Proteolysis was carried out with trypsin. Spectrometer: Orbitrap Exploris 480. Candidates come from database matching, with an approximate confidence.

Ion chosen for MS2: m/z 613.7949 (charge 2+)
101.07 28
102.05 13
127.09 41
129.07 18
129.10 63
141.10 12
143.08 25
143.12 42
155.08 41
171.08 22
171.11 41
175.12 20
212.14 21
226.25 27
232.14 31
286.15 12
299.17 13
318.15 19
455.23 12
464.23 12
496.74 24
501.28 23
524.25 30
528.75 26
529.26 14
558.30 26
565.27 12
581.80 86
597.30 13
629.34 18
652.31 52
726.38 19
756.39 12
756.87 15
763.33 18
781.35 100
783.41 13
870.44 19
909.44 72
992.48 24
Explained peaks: 175.12 -> y1 | 232.14 -> y2 | 524.25 -> y4 | 652.31 -> y5 | 781.35 -> y6 | 909.44 -> y7 | 455.23 -> y7 2+ | 528.75 -> y8 2+ | 171.11 -> b2 | 318.15 -> b3 | 763.33 -> y6-H2O | 992.48 -> y8-CH4SO | 496.74 -> y8-CH4SO 2+ | 143.12 -> a2 | 581.80 -> parent-CH4SO 2+ | 101.07 -> immonium Q | 102.05 -> immonium E
Sequence: GLM[+15.9949]KEQYEGR
Reliability: 99%
Mods: oxidation on M3
Chemical formula: C51H83N15O18S
Precursor error: -0.7 ppm
Cleavages seen: 7 of 9
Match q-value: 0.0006
Observed mass: 1225.575 Da